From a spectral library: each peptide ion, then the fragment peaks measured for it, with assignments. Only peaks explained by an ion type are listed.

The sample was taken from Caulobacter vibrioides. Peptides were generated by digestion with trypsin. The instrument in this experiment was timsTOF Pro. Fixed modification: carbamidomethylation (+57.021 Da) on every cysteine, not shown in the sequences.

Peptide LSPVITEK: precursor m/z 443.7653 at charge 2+
- 377.201 | 13.5 "y3"
- 411.257 | 5.7 "internal-PVIT"
- 472.273 | 2.0 "y4-H2O"
- 490.284 | 28.5 "y4"
- 510.323 | 1.2 "b5"
- 589.353 | 19.7 "y5"
- 668.393 | 1.6 "y6-H2O"
- 669.380 | 2.5 "y6-NH3"
- 686.405 | 100.0 "y6"
- 773.440 | 6.6 "y7"
Confidence: 0.99

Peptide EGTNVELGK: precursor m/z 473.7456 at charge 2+
- 204.130 | 5.9 "y2"
- 288.121 | 7.5 "b3"
- 317.216 | 41.7 "y3"
- 321.679 | 4.5 "y6-NH3++"
- 343.159 | 7.3 "internal-NVE"
- 384.150 | 23.5 "b4-H2O"
- 385.134 | 7.1 "b4-NH3"
- 400.216 | 13.5 "y8-H2O++"
- 428.250 | 47.1 "y4-H2O"
- 446.259 | 97.4 "y4"
- 483.217 | 58.9 "b5-H2O"
- 484.205 | 6.7 "b5-NH3"
- 545.326 | 100.0 "y5"
- 612.258 | 10.9 "b6-H2O"
- 642.352 | 4.4 "y6-NH3"
- 659.367 | 78.6 "y6"
- 760.423 | 21.3 "y7"
- 800.411 | 7.7 "y8-NH3"
- 817.439 | 34.6 "y8"
Confidence: 0.99

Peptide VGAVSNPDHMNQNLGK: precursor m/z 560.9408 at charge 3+
- 299.208 | 1.6 "y3-H2O"
- 554.944 | 1.2 "precursor-H2O+++"
- 568.757 | 1.2 "y10-NH3++"
- 577.270 | 9.9 "y10++"
- 669.293 | 2.9 "y12-NH3++"
- 718.828 | 1.1 "y13-NH3++"
- 727.342 | 17.4 "y13++"
- 762.875 | 4.0 "y14++"
- 804.412 | 1.7 "y7"
- 941.464 | 1.3 "y8"
- 1249.567 | 5.1 "y11-H2O"
- 1267.585 | 5.5 "y11"
- 1354.612 | 48.9 "y12"
- 1524.713 | 31.0 "y14"
- 1563.735 | 4.9 "y15-H2O"
- 1581.736 | 100.0 "y15"
- 1680.808 | 24.7 "precursor"
Confidence: 0.99